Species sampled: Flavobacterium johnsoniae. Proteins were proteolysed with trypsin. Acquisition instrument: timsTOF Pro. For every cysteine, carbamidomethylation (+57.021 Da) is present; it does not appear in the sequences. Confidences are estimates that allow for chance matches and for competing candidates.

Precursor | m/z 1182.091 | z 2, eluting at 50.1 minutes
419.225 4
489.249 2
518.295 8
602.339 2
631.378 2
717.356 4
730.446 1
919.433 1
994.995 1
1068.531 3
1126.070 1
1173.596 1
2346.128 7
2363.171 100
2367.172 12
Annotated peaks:
419.225 y(4)
489.249 b(4)
518.295 y(5)
602.339 b(5)
631.378 y(6)
717.356 b(6)
730.446 y(7)
919.433 b(8)
994.995 y(18)²⁺
1068.531 y(19)²⁺
1173.596 parent-NH3²⁺
2363.171 parent
Match: INFNIDSDSQELEQVIVTGNK
Match confidence: confident, 99%
Modified residues: none | Elemental formula: C101H163N27O38 | Bond coverage: 10 of 20 | From protein: Outer membrane receptor proteins, mostly Fe transport (SAMN05444388_103133, A0A1M5KNR4) | Position in protein: 177-197 | Precursor neutral mass: 2362.167 Da | Residues whose order the peaks leave open: I1-N2, S7-D8, S9-Q14, T18-K21